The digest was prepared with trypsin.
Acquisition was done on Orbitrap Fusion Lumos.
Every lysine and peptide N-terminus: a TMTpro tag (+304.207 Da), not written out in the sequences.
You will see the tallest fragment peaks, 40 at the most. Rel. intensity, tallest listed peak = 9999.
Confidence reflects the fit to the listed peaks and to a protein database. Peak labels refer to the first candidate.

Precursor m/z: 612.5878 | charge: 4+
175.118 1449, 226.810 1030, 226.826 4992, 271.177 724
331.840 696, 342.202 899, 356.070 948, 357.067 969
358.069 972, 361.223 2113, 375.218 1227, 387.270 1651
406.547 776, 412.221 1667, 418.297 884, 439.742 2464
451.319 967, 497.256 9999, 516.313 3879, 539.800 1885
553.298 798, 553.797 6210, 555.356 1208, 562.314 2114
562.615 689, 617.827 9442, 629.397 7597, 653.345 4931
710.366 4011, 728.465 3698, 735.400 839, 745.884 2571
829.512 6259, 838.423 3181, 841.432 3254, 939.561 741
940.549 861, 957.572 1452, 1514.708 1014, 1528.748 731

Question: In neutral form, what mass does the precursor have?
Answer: 2446.322 Da, which is the difference m/z − 1.00728 multiplied by 4.

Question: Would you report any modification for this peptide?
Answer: No, none.

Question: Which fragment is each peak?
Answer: 175.118 -> y1, 271.177 -> y2-17, 331.840 -> b6^3, 342.202 -> int(VLE), 375.218 -> b4^2, 387.270 -> y3, 412.221 -> b8^3, 418.297 -> b1, 439.742 -> b5^2, 497.256 -> b6^2, 516.313 -> y4, 553.797 -> b7^2, 555.356 -> b2, 617.827 -> b8^2, 629.397 -> y5, 653.345 -> b9^2, 710.366 -> b10^2, 728.465 -> y6, 745.884 -> b11^2, 829.512 -> y7, 841.432 -> y15-17^2, 939.561 -> y8-18, 940.549 -> y8-17, 957.572 -> y8

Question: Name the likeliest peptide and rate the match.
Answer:
1. LHGHEDLQANAQTVLEVLR | confident

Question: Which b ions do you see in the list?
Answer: b1, b2, b4, b5, b6, b7, b8, b9, b10 and b11.

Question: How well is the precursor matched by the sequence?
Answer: m/z calculated: 612.5886. Resulting error: -1.3 ppm.

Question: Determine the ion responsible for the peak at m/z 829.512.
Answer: m/z 829.512: y7, the last 7 residues (TVLEVLR), charge 1+.

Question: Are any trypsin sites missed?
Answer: There are none.